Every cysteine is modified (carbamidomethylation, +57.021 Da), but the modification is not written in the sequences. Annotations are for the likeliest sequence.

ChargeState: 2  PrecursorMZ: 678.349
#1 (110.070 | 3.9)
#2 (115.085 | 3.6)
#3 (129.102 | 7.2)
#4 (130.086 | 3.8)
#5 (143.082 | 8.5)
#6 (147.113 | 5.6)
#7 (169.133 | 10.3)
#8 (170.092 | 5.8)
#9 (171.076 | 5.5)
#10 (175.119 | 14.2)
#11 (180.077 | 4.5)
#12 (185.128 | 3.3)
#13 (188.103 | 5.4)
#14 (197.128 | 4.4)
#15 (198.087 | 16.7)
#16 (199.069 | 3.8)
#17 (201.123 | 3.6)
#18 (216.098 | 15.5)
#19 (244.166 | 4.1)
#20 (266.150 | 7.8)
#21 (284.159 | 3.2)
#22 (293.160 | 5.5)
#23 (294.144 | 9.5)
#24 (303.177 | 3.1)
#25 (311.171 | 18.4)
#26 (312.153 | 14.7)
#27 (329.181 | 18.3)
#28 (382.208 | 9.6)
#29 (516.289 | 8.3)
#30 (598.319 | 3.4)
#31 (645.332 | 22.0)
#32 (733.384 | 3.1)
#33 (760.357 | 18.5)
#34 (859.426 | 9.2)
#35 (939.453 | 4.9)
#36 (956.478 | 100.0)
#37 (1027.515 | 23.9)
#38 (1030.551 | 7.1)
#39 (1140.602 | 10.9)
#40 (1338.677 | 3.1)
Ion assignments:
- int PV-28, 169.133
- y1, 175.119
- int LA, 185.128
- a2, 188.103
- int PV, 197.128
- b2-18, 198.087
- b2-17, 199.069
- int SL, 201.123
- b2, 216.098
- y2, 303.177
- b3-18, 311.171
- b3-17, 312.153
- b3, 329.181
- b4-18, 382.208
- y4, 516.289
- y5, 645.332
- y6, 760.357
- y7, 859.426
- y8-17, 939.453
- y8, 956.478
- y9, 1027.515
- y10, 1140.602
Best match: QSLAPVDENVQR - 99%
Share of listed intensity explained: 78% | Bonds covered: 9 of 11 | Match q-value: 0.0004 | Source protein: DNA replication licensing factor MCM7 (LOC118262492, A0A2H1V398) | Taxon: Spodoptera frugiperda | Observed mass: 1354.683 Da | Order not shown by the fragments: Q1-S2, N9-V10

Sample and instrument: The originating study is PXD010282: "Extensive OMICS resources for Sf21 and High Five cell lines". Species listed for the study: Spodoptera frugiperda and Trichoplusia ni. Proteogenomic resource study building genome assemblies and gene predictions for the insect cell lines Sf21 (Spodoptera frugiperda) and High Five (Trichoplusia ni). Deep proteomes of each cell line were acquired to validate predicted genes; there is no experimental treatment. Sample details: strain: Sf21; material: cells; extract: tryptic peptides, high pH reversed-phase prefractionated; method: MaxQuant Andromeda peak list, HCD FTMS. Digestion of the proteins employed trypsin. Note that fragments of known charge are reported as if singly charged.